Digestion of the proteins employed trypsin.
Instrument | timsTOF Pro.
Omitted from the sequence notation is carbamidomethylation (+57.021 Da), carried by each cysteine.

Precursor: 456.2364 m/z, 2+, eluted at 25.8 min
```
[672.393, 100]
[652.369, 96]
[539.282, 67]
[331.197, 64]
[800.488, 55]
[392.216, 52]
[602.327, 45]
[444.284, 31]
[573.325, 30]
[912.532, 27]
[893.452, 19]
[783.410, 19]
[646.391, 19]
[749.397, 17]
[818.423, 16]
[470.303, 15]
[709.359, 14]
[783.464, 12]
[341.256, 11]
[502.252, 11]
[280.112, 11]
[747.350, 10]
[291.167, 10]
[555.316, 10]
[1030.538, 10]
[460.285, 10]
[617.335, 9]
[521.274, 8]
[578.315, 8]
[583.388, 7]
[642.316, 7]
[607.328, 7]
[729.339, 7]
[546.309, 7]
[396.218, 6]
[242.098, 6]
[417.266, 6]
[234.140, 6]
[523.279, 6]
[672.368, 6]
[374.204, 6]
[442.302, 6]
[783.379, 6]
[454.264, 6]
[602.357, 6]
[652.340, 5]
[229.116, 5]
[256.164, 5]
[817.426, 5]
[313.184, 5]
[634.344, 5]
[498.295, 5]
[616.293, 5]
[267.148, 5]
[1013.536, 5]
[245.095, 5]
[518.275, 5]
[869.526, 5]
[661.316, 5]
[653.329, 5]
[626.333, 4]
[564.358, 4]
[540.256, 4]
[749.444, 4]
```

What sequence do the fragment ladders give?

The precursor is at m/z 456.2364, its charge is 2+, and its neutral mass is 910.458 Da.

y series | from C-terminus | start H2O + H+ (19.018):
y 291.167: +272.149 = unidentified residues
y 392.216: +101.049 = T
y 539.282: +147.066 = F
y 652.369: +113.087 = L/I
y 783.410: +131.041 = M
Mass difference, last y ion to MH+: 128.06 = Q

What the steps support is QMLFT[gap 272.149]; they leave the rest open. L = Leu or Ile.

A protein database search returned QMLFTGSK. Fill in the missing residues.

Gap 272.149 -> GSK (272.148)
Peptide mass: 910.458 Da (calculated).

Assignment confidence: firm, 99%
Peaks accounted for: 242.098 = b2-H2O, 291.167 = y3, 374.204 = y4-H2O, 392.216 = y4, 502.252 = b4-H2O, 521.274 = y5-H2O, 539.282 = y5, 652.369 = y6, 747.350 = b7-H2O, 783.410 = y7